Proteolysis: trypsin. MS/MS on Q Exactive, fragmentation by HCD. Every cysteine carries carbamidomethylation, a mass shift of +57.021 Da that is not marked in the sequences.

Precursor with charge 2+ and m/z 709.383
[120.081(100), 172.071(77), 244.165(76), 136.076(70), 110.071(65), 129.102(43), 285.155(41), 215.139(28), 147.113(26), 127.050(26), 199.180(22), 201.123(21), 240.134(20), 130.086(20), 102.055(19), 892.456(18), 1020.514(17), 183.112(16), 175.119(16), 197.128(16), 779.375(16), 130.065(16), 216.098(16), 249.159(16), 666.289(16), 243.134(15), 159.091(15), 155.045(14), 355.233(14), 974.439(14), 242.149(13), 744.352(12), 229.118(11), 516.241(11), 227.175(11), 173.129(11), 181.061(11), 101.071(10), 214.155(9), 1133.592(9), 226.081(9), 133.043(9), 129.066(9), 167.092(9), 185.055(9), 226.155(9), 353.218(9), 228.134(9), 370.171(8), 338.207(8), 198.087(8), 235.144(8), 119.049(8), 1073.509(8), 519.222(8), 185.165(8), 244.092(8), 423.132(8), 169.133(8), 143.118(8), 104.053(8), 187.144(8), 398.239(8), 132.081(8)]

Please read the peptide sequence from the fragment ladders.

The precursor, m/z 709.383 with charge state 2+, has neutral mass 1416.751 Da.

y ladder, read from the C-terminal end, beginning with water plus a proton (19.018):
y1 147.113: +128.095 = K
y2 244.165: +97.052 = P
y4 519.222: +275.057 = perhaps C(+57.02) + D (order unknown)
y5 666.289: +147.067 = F
y6 779.375: +113.086 = L/I
y7 892.456: +113.081 = L/I
y8 1020.514: +128.058 = Q
y9 1133.592: +113.078 = L/I
Beyond the last y ion, up to the whole peptide (MH+): 284.17 = perhaps Q + R (order unknown)

b ions in order from the N-terminus, measured from a proton (1.007):
b2 172.071: +171.064 = perhaps G + N (order unknown)
b3 285.155: +113.084 = L/I
b4 398.239: +113.084 = L/I

What the steps support is (171.064 Da)LLQLLF(275.057 Da)PK; they leave the rest open. Leu and Ile weigh the same, so both are written L.

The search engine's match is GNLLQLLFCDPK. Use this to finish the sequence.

Gap 171.064 -> GN (171.064)
Gap 275.057 -> C[Carbamidomethyl]D (275.058)
Whole peptide: calculated 1416.744 Da, measured 1416.751.

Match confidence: fairly confident, 90%
Fragment assignments:
- F immonium, 120.081
- b2, 172.071
- y2, 244.165
- y1-18, 129.102
- b3, 285.155
- y1, 147.113
- y1-17, 130.086
- y7, 892.456
- y8, 1020.514
- y6, 779.375
- y5, 666.289
- b2-17, 155.045
- internal LLQ, 355.233
- Q immonium, 101.071
- y9, 1133.592
- C(cam) immonium, 133.043
- y2-18, 226.155
- y4, 519.222
- internal FCD, 423.132
- b4, 398.239